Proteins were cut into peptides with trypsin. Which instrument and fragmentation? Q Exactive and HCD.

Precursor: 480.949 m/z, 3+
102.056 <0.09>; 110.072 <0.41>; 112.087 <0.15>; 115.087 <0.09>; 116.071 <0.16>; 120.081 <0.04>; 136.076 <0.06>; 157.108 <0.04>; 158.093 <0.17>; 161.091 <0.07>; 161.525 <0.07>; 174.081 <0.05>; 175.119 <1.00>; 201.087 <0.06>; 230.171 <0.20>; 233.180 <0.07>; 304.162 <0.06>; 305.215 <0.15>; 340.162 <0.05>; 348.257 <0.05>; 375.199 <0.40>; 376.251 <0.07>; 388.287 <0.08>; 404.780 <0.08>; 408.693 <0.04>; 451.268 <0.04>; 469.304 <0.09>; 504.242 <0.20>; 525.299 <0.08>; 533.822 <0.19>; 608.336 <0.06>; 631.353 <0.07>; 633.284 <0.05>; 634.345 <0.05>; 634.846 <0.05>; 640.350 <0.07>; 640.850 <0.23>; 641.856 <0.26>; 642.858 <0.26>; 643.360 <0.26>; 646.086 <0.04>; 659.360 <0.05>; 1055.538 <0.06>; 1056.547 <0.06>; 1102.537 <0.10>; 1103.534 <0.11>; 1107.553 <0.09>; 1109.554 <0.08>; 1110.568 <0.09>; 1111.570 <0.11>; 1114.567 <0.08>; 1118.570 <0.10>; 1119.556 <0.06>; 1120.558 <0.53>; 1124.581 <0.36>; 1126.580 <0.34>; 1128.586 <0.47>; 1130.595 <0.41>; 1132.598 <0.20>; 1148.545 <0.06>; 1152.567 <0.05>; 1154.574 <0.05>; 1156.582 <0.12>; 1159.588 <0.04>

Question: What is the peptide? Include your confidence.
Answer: (tmtpro)-AK(tmtpro)EEAER
Estimated confidence: fairly high, 90%

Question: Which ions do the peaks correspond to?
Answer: {"175.119": "y1", "375.199": "y3", "504.242": "y4", "533.822": "b4 2+", "158.093": "y1-NH3", "112.087": "imm R-NH3", "305.215": "whole tag", "469.304": "b3 2+", "102.056": "imm E", "404.780": "b2 2+", "376.251": "b1", "304.162": "y2", "348.257": "a1", "633.284": "y5", "157.108": "y1-H2O"}

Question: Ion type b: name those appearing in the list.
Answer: b1, b2, b3 and b4.

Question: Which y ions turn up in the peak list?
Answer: y1, y2, y3, y4 and y5.

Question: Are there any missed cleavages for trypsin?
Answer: 1, on the C-terminal side of K2.